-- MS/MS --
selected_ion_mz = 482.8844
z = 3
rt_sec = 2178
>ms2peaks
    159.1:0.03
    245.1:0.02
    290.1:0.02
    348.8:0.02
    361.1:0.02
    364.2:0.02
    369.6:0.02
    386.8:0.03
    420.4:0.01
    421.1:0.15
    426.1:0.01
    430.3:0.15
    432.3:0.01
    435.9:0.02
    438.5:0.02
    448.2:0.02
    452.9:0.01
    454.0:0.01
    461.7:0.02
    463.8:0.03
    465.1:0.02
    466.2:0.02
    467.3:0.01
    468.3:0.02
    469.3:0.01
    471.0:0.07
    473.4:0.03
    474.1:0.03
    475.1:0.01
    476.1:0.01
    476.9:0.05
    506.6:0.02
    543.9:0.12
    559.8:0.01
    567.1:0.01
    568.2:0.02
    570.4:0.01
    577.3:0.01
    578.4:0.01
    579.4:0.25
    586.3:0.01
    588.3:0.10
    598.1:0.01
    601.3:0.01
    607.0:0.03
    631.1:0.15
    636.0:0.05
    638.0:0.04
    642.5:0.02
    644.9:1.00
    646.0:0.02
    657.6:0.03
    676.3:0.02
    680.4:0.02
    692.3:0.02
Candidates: {"SAMAGHSIDEWKD": "99%"}
Elemental formula: C61H91N17O22S
Explained intensity: 56%
Bonds covered: 6 of 12
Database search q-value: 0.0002
Protein's organism: Acidithiobacillus caldus
Ion assignments:
| m/z | ion |
|---|---|
| 644.9 | y11^2+ |
| 579.4 | y10^2+ |
| 430.3 | y3-H2O or y11^3+ |
| 543.9 | y9^2+ |
| 680.4 | y12^2+ |
| 361.1 | b4 |
| 245.1 | y2-NH3 |
| 448.2 | y3 |
| 692.3 | y5 |

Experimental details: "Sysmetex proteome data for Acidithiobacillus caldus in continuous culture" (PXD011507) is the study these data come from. The sample comes from Acidithiobacillus caldus. Conditions of this sample: strain: DSM 8584; genome: GCF_000175575.2; setting: axenic continuous culture, 38 °C; medium: Mackintosh basal salt medium with 5 mM potassium tetrathionate, pH 2.0. Peptides were generated by digestion with trypsin. Precursors were fragmented using CID; instrument: LTQ Orbitrap Elite. MS2 resolution: low (0.5 m/z tolerance).